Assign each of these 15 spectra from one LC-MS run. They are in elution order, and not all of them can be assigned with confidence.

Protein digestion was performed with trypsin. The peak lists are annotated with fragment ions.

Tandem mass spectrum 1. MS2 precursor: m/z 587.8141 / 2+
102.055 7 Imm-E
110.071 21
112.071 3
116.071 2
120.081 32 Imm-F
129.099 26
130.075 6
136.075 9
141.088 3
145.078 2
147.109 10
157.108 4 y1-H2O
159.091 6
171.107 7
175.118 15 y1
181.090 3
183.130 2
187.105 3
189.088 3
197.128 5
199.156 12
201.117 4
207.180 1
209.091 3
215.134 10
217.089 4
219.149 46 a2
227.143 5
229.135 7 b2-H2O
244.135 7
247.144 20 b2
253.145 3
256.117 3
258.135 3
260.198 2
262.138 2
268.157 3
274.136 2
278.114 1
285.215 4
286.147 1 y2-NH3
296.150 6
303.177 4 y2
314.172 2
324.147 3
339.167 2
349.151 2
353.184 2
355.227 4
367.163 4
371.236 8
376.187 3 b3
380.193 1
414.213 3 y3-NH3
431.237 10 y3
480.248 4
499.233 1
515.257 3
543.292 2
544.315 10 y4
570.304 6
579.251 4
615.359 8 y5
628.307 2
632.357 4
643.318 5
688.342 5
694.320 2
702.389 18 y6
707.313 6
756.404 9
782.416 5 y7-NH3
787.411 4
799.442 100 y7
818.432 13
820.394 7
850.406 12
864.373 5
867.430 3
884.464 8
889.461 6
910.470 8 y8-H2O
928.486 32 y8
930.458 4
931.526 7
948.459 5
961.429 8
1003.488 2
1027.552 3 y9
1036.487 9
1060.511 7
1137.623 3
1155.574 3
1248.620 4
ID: FVEPSAIQQR (0.99)

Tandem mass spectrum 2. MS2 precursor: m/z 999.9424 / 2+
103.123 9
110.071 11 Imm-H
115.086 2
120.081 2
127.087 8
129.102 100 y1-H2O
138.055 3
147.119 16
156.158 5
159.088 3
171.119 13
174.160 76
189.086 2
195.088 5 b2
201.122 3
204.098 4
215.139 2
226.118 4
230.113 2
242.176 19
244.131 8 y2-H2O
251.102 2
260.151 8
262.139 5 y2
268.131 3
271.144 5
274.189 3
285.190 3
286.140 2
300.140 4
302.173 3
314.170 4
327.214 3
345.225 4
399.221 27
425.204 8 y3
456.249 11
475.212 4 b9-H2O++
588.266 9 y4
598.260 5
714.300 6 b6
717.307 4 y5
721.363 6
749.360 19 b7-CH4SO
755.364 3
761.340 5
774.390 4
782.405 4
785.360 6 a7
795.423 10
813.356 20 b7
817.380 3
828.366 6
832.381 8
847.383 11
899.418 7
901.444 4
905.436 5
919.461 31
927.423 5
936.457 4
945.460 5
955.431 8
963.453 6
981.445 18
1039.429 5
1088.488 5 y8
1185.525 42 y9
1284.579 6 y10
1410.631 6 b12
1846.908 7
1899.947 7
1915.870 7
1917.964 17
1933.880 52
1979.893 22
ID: HGM(ox)KDEVPGWQEYYDK selected as M+1 (0.99)

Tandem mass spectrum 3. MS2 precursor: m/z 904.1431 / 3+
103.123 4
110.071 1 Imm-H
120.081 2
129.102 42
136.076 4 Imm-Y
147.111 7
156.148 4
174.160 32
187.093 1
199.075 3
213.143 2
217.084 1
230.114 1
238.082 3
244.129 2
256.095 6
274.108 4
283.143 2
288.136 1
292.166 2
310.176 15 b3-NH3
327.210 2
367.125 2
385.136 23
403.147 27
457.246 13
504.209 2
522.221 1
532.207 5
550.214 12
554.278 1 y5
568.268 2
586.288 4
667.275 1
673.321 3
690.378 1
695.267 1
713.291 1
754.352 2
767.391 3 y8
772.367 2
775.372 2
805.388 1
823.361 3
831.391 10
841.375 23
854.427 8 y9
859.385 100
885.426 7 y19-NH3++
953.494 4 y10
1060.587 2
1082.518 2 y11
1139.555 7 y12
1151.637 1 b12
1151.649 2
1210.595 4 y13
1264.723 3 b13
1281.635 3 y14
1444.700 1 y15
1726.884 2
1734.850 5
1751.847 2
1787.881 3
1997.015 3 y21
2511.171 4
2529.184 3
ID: VLNAEGKPLATGIYAAGEVSGGVHGANR selected as M+2 (0.90)

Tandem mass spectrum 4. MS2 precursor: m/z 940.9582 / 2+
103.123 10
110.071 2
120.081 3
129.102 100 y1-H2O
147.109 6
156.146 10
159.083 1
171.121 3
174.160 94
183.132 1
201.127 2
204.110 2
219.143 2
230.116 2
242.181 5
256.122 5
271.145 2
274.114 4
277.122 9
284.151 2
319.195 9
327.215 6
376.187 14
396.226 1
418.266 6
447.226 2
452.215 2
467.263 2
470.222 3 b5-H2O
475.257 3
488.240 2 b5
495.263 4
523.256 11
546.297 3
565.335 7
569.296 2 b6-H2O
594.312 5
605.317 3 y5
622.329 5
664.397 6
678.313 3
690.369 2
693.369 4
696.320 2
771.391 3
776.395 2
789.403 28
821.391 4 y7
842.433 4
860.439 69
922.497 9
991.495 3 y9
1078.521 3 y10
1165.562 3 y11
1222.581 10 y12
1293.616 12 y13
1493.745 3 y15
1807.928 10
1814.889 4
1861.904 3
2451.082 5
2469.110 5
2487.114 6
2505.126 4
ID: DASITVAGSSGLSESEIEK selected as M+1 (0.90)

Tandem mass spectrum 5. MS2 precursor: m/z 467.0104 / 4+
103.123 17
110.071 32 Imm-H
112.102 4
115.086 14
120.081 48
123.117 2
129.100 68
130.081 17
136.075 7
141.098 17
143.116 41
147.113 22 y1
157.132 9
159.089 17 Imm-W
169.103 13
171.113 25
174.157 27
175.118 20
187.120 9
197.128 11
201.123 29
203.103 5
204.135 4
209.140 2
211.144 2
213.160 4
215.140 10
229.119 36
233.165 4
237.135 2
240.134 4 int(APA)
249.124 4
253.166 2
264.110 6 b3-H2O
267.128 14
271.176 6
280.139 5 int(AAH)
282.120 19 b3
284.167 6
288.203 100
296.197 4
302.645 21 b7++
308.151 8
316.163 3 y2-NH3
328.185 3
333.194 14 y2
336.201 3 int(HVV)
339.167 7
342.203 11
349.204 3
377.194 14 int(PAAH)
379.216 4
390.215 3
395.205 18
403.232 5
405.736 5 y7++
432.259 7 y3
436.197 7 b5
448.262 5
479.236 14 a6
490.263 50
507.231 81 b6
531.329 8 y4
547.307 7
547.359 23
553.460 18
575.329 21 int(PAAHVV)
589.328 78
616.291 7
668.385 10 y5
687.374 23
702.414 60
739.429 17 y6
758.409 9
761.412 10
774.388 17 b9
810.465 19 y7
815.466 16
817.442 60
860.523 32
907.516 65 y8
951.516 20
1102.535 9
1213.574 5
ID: SGHPGAPLGLAPAAHVVWK (0.99)

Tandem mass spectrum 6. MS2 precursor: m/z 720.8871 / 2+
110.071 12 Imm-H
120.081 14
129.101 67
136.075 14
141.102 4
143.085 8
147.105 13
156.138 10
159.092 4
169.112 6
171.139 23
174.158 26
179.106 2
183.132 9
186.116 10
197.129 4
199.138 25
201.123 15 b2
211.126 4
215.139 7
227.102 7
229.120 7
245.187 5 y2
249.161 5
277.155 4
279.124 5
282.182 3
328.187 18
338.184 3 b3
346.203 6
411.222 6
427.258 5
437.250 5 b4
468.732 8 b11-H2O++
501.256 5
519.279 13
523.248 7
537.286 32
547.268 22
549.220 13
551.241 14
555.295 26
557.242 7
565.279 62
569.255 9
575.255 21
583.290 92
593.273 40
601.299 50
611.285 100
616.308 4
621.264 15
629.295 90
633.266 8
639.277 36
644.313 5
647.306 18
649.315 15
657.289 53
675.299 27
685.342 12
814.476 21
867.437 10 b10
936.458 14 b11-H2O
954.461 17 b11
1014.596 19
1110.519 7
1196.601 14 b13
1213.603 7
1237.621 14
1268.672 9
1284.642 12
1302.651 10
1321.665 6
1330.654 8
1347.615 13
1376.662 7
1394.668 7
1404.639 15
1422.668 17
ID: ISHVSTGGGASLELL (0.30); alternatively LSHVSTGGGASLELL (0.30); alternatively another sequence or form (0.40)
The sequence fits with Ile and with Leu.

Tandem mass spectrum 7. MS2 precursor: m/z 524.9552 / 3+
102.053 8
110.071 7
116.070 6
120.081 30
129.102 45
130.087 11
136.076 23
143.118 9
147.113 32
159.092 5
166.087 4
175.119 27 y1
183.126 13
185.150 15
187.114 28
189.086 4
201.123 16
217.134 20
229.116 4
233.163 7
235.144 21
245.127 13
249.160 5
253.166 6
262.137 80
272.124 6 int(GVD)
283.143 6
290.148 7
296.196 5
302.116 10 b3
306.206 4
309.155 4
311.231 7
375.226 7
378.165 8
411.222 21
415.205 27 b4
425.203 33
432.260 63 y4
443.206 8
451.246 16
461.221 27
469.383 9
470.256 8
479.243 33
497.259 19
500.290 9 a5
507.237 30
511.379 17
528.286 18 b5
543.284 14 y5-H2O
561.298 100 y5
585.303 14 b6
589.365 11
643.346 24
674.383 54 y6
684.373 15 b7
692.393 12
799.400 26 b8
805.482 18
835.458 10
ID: GPM(ox)IIGVDVIEGSLR selected as M+1 (0.80); alternatively GP(ox)MIIGVDVIEGSLR selected as M+1 (0.20)
The site of the modification is ambiguous.

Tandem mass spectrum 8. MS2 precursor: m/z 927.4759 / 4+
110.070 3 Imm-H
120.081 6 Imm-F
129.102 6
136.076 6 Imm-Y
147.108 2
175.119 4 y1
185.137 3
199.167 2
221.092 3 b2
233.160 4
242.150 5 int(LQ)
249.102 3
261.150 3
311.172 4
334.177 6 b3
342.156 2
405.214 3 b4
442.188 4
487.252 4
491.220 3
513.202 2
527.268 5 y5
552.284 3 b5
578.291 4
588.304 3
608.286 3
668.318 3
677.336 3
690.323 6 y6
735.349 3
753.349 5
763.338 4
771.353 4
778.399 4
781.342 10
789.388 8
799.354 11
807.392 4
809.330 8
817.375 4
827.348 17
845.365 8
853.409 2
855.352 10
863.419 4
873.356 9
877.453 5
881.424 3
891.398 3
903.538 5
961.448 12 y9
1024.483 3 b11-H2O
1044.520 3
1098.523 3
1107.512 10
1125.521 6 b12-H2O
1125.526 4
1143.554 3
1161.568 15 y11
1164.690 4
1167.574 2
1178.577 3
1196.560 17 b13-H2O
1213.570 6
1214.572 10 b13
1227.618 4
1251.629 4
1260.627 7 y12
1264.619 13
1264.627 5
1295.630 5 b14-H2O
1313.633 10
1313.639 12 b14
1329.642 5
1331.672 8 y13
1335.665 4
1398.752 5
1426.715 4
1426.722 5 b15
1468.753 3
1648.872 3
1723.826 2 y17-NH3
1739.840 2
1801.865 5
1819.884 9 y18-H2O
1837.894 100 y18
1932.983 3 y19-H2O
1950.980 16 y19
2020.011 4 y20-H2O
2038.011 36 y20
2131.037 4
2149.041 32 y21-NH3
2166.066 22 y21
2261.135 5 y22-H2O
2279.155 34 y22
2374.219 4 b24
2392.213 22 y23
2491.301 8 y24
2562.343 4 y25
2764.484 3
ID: YGLAFSSGSATTAVILQSLPQGSHAVSIGDVYGGTHR selected as M+2 (0.99)

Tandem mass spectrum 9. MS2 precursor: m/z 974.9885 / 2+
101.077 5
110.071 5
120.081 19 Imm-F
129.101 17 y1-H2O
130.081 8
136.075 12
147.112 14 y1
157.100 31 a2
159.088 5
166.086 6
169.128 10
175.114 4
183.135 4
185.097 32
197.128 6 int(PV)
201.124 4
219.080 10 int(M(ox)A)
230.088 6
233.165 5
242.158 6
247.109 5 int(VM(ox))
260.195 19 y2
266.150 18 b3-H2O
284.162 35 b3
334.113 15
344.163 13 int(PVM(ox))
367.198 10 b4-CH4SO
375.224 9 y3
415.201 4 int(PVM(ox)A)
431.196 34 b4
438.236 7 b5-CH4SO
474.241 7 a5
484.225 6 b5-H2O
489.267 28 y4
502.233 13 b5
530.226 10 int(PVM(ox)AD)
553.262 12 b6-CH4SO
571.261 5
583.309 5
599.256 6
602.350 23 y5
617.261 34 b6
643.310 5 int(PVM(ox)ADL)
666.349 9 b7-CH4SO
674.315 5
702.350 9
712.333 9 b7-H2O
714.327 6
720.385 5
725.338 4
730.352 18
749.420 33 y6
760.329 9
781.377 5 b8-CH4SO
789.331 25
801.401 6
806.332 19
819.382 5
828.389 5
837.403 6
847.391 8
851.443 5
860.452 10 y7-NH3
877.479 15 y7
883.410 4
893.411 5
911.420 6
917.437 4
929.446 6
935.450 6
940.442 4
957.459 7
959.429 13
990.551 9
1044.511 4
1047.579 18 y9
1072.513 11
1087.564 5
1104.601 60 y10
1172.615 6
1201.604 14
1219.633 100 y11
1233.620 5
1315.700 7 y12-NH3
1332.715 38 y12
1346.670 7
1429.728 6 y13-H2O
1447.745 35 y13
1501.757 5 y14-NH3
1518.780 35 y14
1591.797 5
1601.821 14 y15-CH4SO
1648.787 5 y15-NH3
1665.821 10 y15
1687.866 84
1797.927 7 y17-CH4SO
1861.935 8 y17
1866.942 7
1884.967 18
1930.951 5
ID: SPVM(ox)ADLN(deam)GGLQFLNDLK (0.99)

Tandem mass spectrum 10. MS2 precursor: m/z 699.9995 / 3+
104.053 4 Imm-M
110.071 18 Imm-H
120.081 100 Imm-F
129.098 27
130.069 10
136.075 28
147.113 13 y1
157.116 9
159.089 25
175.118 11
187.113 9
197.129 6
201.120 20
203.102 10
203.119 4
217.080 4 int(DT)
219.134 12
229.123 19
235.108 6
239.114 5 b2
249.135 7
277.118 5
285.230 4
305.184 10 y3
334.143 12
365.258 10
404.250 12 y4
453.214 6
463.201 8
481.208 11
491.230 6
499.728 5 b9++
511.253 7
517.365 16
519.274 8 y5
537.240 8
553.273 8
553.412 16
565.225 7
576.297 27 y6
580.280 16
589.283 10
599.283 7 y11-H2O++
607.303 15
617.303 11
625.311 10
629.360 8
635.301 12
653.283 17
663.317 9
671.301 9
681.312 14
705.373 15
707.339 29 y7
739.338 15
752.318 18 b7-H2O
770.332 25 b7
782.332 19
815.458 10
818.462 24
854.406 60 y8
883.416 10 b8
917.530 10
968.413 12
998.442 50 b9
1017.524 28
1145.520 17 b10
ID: THEDTSVLDFVFMGDVGTK (0.99)

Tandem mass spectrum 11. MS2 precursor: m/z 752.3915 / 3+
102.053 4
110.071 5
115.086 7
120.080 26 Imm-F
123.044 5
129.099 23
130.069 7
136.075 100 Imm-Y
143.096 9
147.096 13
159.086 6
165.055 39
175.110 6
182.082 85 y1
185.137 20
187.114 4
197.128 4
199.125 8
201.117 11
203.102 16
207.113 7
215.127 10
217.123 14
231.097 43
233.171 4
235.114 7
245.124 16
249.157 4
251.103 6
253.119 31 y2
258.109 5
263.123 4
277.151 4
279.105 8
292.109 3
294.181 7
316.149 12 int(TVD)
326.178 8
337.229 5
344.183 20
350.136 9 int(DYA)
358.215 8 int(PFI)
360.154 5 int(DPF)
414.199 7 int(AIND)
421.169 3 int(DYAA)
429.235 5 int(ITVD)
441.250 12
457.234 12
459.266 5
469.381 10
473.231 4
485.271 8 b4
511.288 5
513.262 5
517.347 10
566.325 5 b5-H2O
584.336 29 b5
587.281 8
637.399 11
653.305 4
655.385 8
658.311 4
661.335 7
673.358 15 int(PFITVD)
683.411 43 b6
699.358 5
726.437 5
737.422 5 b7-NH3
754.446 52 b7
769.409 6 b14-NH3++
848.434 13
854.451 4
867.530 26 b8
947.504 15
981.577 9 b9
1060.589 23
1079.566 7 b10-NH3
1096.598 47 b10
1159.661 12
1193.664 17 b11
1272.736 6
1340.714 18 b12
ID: KNIEVVAINDPFITVDYAAY (0.99)

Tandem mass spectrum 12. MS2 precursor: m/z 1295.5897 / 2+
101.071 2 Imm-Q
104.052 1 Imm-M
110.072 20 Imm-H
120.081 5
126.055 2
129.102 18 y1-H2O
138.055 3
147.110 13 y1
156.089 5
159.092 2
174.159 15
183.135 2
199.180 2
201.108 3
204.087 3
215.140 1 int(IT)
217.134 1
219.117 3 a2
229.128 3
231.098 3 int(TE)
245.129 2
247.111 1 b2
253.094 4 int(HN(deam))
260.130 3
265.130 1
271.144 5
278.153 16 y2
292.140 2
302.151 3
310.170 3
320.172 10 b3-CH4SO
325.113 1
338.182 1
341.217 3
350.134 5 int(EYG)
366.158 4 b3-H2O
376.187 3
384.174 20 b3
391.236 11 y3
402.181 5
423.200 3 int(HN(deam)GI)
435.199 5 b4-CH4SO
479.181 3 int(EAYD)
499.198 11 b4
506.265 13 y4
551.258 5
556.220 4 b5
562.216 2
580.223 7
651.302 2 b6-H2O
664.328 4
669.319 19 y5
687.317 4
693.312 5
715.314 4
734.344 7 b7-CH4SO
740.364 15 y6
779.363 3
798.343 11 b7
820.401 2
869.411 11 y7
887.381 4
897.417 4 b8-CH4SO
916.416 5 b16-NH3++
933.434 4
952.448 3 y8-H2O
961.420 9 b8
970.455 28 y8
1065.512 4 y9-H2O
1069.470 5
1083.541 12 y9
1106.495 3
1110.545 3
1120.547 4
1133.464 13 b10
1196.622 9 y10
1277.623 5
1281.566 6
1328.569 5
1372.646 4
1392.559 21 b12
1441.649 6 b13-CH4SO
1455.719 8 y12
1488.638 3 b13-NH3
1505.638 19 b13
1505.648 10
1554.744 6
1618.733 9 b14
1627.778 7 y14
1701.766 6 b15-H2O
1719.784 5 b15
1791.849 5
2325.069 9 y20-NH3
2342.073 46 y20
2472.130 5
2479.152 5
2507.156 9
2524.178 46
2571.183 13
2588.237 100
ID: M(ox)VHN(deam)GIEYGDMQLITEAYDIMK selected as M+2 (0.90)

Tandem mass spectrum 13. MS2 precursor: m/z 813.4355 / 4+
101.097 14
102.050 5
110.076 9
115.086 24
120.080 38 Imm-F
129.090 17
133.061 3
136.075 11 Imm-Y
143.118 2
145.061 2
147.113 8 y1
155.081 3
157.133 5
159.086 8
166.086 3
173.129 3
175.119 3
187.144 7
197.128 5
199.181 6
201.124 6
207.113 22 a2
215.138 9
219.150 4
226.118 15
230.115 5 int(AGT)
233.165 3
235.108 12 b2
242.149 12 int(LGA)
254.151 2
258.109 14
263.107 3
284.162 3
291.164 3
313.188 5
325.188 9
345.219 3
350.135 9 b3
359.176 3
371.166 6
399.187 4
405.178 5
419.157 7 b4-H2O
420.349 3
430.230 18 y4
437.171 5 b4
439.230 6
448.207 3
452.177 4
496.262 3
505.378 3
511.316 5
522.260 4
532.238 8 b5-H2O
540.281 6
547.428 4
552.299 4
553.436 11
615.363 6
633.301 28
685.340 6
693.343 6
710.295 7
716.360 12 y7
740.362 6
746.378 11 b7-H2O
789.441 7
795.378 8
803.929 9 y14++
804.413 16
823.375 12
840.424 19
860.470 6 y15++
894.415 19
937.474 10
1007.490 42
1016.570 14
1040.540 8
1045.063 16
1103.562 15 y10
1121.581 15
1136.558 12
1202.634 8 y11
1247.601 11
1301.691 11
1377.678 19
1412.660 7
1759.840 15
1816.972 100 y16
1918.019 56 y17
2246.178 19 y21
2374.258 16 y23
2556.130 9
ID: SFDSITLLGAGTGITPLYQLVHHIATNPADK (0.90)

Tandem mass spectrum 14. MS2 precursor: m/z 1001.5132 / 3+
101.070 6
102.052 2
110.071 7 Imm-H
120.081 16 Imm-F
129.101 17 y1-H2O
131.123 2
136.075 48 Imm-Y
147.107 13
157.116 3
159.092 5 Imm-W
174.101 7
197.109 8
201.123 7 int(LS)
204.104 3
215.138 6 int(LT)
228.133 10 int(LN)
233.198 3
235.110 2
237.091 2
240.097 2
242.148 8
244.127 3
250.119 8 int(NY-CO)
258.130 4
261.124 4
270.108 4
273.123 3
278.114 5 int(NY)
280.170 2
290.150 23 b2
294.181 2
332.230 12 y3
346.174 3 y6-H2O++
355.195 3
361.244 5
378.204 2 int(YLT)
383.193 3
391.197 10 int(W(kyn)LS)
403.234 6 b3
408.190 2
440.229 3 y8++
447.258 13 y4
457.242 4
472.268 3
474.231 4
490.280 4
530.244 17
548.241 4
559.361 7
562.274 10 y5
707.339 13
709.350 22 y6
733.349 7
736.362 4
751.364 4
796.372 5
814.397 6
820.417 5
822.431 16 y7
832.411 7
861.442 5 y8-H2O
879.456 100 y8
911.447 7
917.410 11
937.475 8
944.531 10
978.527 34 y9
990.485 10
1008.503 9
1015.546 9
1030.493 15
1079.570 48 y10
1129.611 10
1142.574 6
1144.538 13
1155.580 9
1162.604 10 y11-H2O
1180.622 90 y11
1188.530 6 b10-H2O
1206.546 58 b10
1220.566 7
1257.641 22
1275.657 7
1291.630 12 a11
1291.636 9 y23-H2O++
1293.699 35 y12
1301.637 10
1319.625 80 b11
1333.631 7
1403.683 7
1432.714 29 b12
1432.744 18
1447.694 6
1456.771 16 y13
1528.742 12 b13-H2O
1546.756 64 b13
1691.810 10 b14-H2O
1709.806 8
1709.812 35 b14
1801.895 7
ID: VW(kyn)LSFTHDTDILNYLTTVGLFDDGKK (0.90)

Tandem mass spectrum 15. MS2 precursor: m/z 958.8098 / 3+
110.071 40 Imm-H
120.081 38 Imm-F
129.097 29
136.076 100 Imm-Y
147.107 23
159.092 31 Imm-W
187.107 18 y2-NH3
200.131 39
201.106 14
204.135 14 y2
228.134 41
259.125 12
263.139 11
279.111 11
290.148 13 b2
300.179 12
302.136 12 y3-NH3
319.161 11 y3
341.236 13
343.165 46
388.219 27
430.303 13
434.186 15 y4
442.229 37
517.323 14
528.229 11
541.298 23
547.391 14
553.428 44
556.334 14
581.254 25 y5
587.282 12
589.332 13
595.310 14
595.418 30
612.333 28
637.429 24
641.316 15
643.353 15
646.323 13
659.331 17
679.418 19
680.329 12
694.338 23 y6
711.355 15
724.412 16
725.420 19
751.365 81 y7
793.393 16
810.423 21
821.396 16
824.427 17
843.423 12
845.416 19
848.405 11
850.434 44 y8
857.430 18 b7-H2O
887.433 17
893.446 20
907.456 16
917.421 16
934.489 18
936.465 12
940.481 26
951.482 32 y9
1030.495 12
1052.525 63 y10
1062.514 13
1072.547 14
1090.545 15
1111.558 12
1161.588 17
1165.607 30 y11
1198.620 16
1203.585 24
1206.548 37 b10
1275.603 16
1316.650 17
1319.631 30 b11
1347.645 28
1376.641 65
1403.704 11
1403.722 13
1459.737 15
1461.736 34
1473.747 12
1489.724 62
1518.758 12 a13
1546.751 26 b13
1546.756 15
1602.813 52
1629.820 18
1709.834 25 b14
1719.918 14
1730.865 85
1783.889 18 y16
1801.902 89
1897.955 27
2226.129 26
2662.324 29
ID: VW(kyn)LSFTHDTDILNYLTTVGLFDDGK (0.85); alternatively another sequence or form (0.15)